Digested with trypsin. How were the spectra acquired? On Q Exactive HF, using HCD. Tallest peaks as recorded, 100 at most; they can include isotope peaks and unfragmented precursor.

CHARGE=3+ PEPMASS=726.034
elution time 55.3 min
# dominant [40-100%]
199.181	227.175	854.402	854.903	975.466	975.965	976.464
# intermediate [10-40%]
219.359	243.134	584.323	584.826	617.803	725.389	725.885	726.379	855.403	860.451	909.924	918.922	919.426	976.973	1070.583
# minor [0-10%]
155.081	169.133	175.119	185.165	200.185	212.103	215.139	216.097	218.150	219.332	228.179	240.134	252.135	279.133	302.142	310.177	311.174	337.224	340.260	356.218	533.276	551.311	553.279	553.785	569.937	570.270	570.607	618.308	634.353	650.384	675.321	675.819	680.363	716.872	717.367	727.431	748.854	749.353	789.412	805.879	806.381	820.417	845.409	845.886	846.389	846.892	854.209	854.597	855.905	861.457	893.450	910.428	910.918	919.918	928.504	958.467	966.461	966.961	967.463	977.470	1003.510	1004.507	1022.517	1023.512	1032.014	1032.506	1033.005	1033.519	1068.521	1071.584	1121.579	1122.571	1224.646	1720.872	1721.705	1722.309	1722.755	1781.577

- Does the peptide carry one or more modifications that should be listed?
  No modification to report.

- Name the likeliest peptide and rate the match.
  1) IILEPNFDEERGESTGTLR, probability 99%

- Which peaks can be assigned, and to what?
  y1+ at 175.119, a2+ at 199.181, a2+ 13C at 200.185, int PN at 212.103, int TL at 215.139, b2+ at 227.175, b2+ 13C at 228.179, int LE at 243.134, b3+ at 340.260, int ILE at 356.218, y10++ at 553.279, y10++ 13C at 553.785, y11++ at 617.803, y11++ 13C at 618.308, y6+ at 634.353, y12++ at 675.321, y12++ 13C at 675.819, y13++ at 748.854, y13++ 13C at 749.353, y14++ at 805.879, y14++ 13C at 806.381, y8+ at 820.417, y15-NH3++ at 845.886, y15-NH3++ 13C at 846.389, y15-NH3++ 13C2 at 846.892, y15++ at 854.402, y15++ 13C at 854.903, y15++ 13C2 at 855.403, y15++ 13C3 at 855.905, y16-H2O++ at 909.924, y16-H2O++ 13C at 910.428, y16++ at 918.922, y16++ 13C at 919.426, y17-H2O++ at 966.461, y17-H2O++ 13C at 966.961, y17-H2O++ 13C2 at 967.463, y17++ at 975.466, y17++ 13C at 975.965, y17++ 13C2 at 976.464, y17++ 13C3 at 976.973, y18++ at 1032.014
Probable co-eluting peptide: AGSLVENVEIQYK (2+), giving b3+ at 216.097, y2+ at 310.177, y5+ at 680.363, y8+ at 1022.517, y9+ at 1121.579